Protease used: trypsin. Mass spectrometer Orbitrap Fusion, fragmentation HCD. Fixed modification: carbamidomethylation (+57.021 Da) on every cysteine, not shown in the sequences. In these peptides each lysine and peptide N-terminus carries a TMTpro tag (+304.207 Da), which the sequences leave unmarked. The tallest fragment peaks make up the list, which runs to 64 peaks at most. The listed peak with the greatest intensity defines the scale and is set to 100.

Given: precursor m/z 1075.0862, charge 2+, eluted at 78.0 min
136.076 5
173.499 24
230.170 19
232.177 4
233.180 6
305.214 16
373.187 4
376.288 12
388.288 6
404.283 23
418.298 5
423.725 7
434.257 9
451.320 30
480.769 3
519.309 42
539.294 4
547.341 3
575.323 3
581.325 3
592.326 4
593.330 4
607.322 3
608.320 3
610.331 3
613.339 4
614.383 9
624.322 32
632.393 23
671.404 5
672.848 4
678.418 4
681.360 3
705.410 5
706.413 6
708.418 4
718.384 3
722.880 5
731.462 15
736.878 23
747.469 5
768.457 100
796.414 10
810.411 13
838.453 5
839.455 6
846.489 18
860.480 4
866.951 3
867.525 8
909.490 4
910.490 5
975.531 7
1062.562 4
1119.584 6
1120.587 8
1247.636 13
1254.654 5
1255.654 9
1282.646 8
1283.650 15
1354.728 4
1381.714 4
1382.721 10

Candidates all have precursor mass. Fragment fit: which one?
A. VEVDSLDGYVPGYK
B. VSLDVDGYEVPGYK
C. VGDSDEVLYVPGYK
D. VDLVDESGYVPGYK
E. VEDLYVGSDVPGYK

Choice D (VDLVDESGYVPGYK). Matches among the b and y ions: 11 for A, 8 for B, 9 for C, 15 for D and 9 for E.

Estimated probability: 99%
Fragment annotation:
451.320,y1
614.383,y2
671.404,y3
768.457,y4
867.525,y5
404.283,b1
519.309,b2
632.393,b3
731.462,b4
846.489,b5
975.531,b6
1062.562,b7
1119.584,b8
1282.646,b9
1381.714,b10
376.288,a1
1254.654,a9
136.076,imm Y
305.214,tag ion
1120.587,b8 M+1